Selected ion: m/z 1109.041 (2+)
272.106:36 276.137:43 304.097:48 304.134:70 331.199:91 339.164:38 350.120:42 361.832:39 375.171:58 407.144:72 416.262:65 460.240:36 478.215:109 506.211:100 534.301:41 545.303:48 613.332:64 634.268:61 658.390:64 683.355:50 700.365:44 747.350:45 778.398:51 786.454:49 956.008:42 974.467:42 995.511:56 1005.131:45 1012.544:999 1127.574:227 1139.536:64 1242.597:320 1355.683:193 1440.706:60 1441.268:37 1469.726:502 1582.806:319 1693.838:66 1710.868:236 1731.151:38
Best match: VVSTSTMATSIFEYSPNASPK (0.90)
PTMs: none
Calculated mass: 2216.0671 Da
Intensity explained: 8%
Bond coverage: 5 of 20
Protein's organism: Saccharomyces cerevisiae
Measured neutral mass: 2216.067 Da
Order not shown by the fragments: V1-A8, T9-I11, F12-Y14, P16-A18, S19-K21
Peaks accounted for:
ion	m/z
y3	331.199
y6	613.332
y7	700.365
y10	1139.536
y13	1440.706
y9-H2O	974.467

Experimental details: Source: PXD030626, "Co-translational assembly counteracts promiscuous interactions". The analysed material came from Saccharomyces cerevisiae. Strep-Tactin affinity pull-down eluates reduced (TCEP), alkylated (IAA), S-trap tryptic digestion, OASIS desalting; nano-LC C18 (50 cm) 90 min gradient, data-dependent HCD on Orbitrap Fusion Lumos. Experimental condition: material: affinity pull-down eluate. Proteins were cut into peptides with trypsin. Analysis was carried out on Orbitrap Fusion Lumos. Multiply charged fragments may be listed at their singly charged m/z, since the data were charge-deconvoluted.